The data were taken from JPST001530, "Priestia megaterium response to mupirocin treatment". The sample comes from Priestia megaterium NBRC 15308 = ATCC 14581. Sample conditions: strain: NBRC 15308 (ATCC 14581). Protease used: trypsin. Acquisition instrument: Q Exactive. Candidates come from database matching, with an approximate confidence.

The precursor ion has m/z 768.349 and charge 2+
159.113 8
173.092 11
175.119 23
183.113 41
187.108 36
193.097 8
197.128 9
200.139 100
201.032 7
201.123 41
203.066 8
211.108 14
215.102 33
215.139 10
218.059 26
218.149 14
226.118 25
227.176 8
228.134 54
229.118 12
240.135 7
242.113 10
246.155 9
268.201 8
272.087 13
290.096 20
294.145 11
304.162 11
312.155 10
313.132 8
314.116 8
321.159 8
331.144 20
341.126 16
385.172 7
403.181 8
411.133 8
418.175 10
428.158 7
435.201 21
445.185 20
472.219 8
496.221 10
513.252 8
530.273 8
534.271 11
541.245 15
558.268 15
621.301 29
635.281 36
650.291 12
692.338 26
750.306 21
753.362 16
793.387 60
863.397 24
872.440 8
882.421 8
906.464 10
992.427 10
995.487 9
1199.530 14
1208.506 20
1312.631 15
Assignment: DVLSEEIDAMEER (strong)
Mods: none | Elemental formula: C62H102N16O27S | Calculated monoisotopic mass: 1534.6821 Da | Share of listed intensity explained: 19% | Bonds covered: 8 of 12 | Species: Priestia megaterium
Peak labels:
y1	175.119
a2	187.108
b2	215.102
y2	304.162
y5	635.281
y6	750.306
y7	863.397
y8	992.427
y10	1208.506